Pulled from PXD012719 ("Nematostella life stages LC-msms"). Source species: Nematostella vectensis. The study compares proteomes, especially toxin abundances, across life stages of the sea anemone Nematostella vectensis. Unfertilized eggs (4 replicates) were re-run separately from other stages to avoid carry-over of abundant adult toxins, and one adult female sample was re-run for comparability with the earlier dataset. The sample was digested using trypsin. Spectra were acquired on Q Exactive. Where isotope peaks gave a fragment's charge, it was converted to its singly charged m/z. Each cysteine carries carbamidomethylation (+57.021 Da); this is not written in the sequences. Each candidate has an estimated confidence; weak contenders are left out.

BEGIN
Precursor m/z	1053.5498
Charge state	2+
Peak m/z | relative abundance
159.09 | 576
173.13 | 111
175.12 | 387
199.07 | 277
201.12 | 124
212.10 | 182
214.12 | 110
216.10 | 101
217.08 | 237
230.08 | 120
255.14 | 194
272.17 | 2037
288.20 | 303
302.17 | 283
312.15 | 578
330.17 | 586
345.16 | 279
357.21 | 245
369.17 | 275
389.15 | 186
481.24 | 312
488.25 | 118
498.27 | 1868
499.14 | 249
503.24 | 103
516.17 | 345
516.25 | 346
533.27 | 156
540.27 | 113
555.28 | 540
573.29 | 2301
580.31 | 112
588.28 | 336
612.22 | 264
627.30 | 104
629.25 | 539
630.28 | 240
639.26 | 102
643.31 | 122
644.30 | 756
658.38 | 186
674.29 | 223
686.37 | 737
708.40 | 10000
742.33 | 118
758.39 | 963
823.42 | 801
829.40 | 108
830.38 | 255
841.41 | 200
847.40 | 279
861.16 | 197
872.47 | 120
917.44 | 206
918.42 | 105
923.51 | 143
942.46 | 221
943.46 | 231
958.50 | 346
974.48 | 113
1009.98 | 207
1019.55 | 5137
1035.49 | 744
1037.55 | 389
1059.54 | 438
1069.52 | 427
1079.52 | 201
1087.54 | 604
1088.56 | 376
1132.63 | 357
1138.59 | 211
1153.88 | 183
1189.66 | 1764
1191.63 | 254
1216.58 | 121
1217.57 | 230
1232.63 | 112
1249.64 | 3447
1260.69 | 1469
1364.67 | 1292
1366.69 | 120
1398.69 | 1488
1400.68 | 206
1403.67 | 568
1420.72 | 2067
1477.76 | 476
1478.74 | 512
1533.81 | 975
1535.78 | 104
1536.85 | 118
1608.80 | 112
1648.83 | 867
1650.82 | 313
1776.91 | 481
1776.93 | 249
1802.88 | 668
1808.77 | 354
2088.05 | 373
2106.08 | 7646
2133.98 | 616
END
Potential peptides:
#1 (ac)-SSLKDLCAGLPVDPIPEPR, near certain
Modifications: acetylation on the N-terminus; Elemental formula: C92H152N24O30S; Monoisotopic mass: 2105.0827 Da; Share of listed intensity explained: 67%; Species: Nematostella vectensis; Observed mass: 2105.085 Da; Order not shown by the fragments: S1-S2, P11-V12, P14-I15, P16-E17
Labelled peaks: y1 (175.12), y2 (272.17), y4 (498.27), y6 (708.40), y7 (823.42), y9 (1019.55), y10 (1132.63), y11 (1189.66), y12 (1260.69), y13 (1420.72), y14 (1533.81), y15 (1648.83), y16 (1776.93), b2 (217.08), b3 (330.17), b5 (573.29), b6 (686.37), b8 (917.44), b10 (1087.54), b13 (1398.69), y2-NH3 (255.14), y4-NH3 (481.24), b2-H2O (199.07), b3-H2O (312.15), b5-H2O (555.28), b10-H2O (1069.52), a3 (302.17), a6 (658.38), precursor (2106.08), int. SL-CO (173.13), int. SL (201.12), int. LCA (345.16), int. LKD (357.21), int. DLC (389.15)